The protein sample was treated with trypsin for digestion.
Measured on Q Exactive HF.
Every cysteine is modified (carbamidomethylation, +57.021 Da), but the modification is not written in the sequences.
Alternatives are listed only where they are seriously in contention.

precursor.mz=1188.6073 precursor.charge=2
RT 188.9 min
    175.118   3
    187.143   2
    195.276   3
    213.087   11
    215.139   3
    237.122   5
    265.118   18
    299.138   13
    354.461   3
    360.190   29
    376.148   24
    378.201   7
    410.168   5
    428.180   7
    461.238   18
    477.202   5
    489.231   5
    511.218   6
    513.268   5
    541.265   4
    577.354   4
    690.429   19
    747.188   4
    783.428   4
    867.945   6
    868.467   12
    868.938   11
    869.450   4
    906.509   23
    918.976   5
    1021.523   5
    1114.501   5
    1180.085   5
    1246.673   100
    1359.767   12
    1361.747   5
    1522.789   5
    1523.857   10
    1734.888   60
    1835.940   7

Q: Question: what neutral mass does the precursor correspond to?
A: The expression (m/z − 1.00728) × 2 evaluates to 2375.200 Da.

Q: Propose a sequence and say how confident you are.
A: LTYYTPDYIPKDTDLLAAFR
Match probability: 99%

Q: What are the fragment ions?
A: [(175.118, "y1"), (187.143, "a2"), (213.087, "PD internal"), (215.139, "b2"), (237.122, "TY-CO internal"), (265.118, "TY internal"), (360.190, "b3-H2O"), (376.148, "PDY internal"), (378.201, "b3"), (410.168, "TYY-H2O internal"), (428.180, "TYY internal"), (489.231, "PDYI internal"), (513.268, "a4"), (541.265, "b4"), (577.354, "y5"), (690.429, "y6"), (867.945, "y15 2+"), (906.509, "y8"), (1021.523, "y9"), (1180.085, "parent-NH3 2+"), (1246.673, "y11"), (1359.767, "y12"), (1734.888, "y15"), (1835.940, "y16")]

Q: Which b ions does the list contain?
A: b2, b3 and b4.

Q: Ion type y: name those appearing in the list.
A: y1, y5, y6, y8, y9, y11, y12, y15 and y16.

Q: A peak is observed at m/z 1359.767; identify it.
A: At m/z 1359.767 the ion is y12, which denotes the last 12 residues (IPKDTDLLAAFR), charge 1+.